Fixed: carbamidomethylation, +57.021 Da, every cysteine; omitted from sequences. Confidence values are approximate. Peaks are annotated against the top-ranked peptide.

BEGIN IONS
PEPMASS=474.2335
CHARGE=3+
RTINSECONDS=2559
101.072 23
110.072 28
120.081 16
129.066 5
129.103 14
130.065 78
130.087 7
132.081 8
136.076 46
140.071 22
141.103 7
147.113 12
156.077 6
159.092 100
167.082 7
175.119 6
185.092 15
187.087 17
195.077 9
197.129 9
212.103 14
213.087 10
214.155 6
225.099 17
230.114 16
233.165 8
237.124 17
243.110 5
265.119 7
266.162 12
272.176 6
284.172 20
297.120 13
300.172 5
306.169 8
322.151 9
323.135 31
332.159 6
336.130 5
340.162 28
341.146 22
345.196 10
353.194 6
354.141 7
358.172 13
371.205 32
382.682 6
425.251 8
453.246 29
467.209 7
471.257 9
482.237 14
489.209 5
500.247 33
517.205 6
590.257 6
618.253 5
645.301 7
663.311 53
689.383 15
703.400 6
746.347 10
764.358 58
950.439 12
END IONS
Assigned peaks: a(1) 101.072, imm. H 110.072, y(1)-H2O 129.103, y(1)-NH3 130.087, imm. Y 136.076, y(1) 147.113, imm. W 159.092, b(2)-H2O 212.103, b(2)-NH3 213.087, int(SH) 225.099, b(2) 230.114, int(TY-CO) 237.124, int(TY) 265.119, y(2)-H2O 266.162, int(LW-CO) 272.176, y(2) 284.172, int(LW) 300.172, y(5)++ 332.159, int(ESH-H2O) 336.130, b(3)-H2O 340.162, b(3)-NH3 341.146, y(3)-H2O 353.194, int(ESH) 354.141, b(3) 358.172, y(3) 371.205, y(6)++ 382.682, b(4)-H2O 453.246, y(7)-NH3++ 467.209, b(4) 471.257, y(4)-H2O 482.237, y(4) 500.247, int(YESH) 517.205, y(5)-H2O 645.301, y(5) 663.311, y(6)-H2O 746.347, y(6) 764.358, y(7) 950.439
Possible peptides:
1. QTQLWTYESHK (0.99)
Chemical formula: C64H93N17O20
Share of listed intensity explained: 68%
Cleavages seen: 9 of 10
From protein: Mitochondrial glutathione transporter SLC25A40 (SLC25A40, Q8TBP6)
Position in protein: 264-274

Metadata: The material is from Homo sapiens. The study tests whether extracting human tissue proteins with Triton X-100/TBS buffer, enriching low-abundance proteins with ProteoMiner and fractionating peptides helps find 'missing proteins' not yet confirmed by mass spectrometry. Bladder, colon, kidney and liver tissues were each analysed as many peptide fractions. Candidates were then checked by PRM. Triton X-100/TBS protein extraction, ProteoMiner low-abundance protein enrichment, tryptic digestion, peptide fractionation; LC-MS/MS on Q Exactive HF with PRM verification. Conditions of this sample: material: bladder tissue; method: LC-MS/MS, Q Exactive HF. The digestion used trypsin. Fragmented by HCD.